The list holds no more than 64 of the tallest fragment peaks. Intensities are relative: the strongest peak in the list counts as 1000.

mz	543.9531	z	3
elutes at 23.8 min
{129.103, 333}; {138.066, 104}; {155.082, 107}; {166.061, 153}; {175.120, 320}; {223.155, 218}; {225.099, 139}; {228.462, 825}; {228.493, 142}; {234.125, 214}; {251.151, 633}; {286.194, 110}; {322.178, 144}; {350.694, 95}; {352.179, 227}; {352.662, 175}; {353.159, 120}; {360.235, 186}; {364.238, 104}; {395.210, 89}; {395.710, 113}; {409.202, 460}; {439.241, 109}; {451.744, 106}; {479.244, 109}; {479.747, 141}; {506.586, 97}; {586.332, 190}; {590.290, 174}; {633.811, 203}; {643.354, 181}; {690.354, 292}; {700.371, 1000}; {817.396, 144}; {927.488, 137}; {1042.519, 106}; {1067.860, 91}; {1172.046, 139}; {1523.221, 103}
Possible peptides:
#1 LHISHDNIGGPEGKR (0.99)
Formula: C69H112N24O22
Error: -0.5 ppm
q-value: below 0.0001
Precursor neutral mass: 1628.837 Da
Matched peaks:
{129.103, 333} = ?; {138.066, 104} = ?; {155.082, 107} = int. GP; {166.061, 153} = ?; {175.120, 320} = y1; {223.155, 218} = a2; {225.099, 139} = int. SH; {228.462, 825} = ?; {228.493, 142} = ?; {234.125, 214} = ?; {251.151, 633} = b2; {286.194, 110} = ?; {322.178, 144} = y6²⁺; {350.694, 95} = y7²⁺; {352.179, 227} = b6²⁺; {352.662, 175} = ?; {353.159, 120} = ?; {360.235, 186} = y3; {364.238, 104} = b3; {395.210, 89} = ?; {395.710, 113} = ?; {409.202, 460} = b7²⁺; {439.241, 109} = ?; {451.744, 106} = ?; {479.244, 109} = ?; {479.747, 141} = ?; {506.586, 97} = ?; {586.332, 190} = y5; {590.290, 174} = y11²⁺; {633.811, 203} = y12²⁺; {643.354, 181} = y6; {690.354, 292} = y13²⁺; {700.371, 1000} = y7; {817.396, 144} = b7; {927.488, 137} = y9; {1042.519, 106} = y10; {1067.860, 91} = ?; {1172.046, 139} = ?; {1523.221, 103} = ?

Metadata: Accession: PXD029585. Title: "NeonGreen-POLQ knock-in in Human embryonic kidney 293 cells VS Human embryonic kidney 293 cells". Source organism: Homo sapiens. Recorded for this sample: strain: HEK-293T; material: nuclear extract; extract: mNeonGreen-Trap immunoprecipitation. The digestion used trypsin. The fragmentation method was HCD, and the measurements were made on Orbitrap Exploris 480.